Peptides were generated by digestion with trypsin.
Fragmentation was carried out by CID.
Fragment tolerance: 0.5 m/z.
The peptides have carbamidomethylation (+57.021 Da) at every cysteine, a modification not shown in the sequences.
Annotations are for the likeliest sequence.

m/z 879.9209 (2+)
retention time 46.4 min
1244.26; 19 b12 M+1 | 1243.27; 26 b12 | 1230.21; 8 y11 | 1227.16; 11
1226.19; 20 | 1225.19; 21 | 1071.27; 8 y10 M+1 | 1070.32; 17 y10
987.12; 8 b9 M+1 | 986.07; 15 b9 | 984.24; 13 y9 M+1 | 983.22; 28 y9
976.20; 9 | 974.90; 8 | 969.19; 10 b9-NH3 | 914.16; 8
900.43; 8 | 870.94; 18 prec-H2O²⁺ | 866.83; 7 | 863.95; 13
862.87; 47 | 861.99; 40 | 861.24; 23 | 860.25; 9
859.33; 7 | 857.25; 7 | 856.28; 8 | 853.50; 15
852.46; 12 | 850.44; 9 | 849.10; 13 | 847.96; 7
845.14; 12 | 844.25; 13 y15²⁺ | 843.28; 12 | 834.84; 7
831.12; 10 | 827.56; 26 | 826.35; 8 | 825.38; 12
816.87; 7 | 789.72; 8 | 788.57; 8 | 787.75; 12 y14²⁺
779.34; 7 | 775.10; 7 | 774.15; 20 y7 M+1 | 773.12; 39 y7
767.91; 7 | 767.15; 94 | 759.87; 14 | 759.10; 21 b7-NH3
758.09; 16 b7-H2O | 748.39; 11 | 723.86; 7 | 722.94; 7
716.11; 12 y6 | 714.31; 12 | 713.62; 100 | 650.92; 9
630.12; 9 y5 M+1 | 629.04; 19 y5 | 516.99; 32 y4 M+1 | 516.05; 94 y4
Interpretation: ALENTCSPIGSLPEDR, 0.99
Mods: only the fixed ones
Cleavages seen: 9 of 15
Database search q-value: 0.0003
Order taken from the database: E3-T5, P8-I9, P13-R16